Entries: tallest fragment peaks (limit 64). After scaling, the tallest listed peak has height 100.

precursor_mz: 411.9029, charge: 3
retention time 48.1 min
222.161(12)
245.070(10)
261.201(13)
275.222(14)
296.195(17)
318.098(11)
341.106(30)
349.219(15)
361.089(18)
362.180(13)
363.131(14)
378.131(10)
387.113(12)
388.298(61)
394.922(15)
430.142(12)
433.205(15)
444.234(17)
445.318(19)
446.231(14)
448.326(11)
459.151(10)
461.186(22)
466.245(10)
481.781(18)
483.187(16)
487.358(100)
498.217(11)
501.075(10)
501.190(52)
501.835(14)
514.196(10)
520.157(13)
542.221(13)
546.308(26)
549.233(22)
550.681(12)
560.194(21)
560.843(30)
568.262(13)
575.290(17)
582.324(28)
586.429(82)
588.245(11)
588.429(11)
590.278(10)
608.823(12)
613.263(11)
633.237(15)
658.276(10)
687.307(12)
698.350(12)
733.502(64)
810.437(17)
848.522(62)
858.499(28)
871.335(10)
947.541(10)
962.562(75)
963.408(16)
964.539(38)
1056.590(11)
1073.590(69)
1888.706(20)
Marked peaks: y3 388.30; y4 487.36; y5 586.43; y6 733.50; y7 848.52; y8 962.56; y8++ 481.78; y9++ 546.31; b5 501.19; y9-H2O 1073.59; b5-H2O 483.19
Best hit: AAENDFVVLKK [fairly high, 90%]
Protein: Keratin, type II cytoskeletal 4 (KRT4, P19013); Protein's organism: Homo sapiens; Precursor neutral mass: 1232.687 Da; Cleavage: one end was not made by the enzyme; Order taken from the database: L9-K11

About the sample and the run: Sample origin: Homo sapiens. The sample: material: esophageal biopsy. Cleaved with trypsin. The experiment used timsTOF Pro 2 as its mass spectrometer.